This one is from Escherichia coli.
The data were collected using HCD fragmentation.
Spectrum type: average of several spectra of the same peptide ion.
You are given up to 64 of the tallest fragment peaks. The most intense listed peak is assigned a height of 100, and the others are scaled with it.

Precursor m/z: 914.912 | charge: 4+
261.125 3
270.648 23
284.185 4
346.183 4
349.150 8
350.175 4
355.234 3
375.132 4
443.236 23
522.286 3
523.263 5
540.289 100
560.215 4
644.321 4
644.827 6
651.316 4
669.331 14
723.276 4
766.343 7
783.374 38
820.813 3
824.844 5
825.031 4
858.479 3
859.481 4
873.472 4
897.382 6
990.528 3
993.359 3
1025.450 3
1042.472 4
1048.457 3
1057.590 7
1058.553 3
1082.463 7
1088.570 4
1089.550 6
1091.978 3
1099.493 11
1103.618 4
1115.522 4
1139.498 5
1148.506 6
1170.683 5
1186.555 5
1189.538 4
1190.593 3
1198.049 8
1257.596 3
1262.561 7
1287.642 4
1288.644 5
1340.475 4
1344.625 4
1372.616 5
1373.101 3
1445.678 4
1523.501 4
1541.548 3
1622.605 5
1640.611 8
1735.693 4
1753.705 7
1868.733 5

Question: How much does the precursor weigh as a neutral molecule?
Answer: 3655.619 Da [(m/z − 1.00728) × 4].

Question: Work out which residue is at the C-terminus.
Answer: It is arginine (R).

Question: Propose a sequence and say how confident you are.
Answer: EGN(+0.98)DFYHEMTDSNVIDKVSLVYGQMNEPPGNR
Confidence: 0.98

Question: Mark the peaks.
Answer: 540.289 is y5, 783.374 is y7, 443.236 is y4, 270.648 is y5^2, 669.331 is y6, 1099.493 is y10, 349.150 is YGQ internal, 1640.611 is b14, 1198.049 is b21^2, 1753.705 is b15, 1082.463 is y10-NH3, 1262.561 is y11, 766.343 is y7-NH3, 897.382 is y8-NH3, 1148.506 is b20^2, 1868.733 is b16, 523.263 is y5-NH3, 1139.498 is b20-H2O^2, 1622.605 is b14-H2O, 1735.693 is b15-H2O, 375.132 is MNE internal, 1189.538 is b21-NH3^2, 651.316 is y6-H2O, 1340.475 is b11, 346.183 is y3, 1042.472 is y9, 820.813 is b14^2, 1048.457 is b18^2, 1541.548 is b13, 993.359 is b8, 1058.553 is y19^2, 1025.450 is y9-NH3

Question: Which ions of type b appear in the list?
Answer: b8, b11, b13, b14, b15, b16, b18, b20 and b21.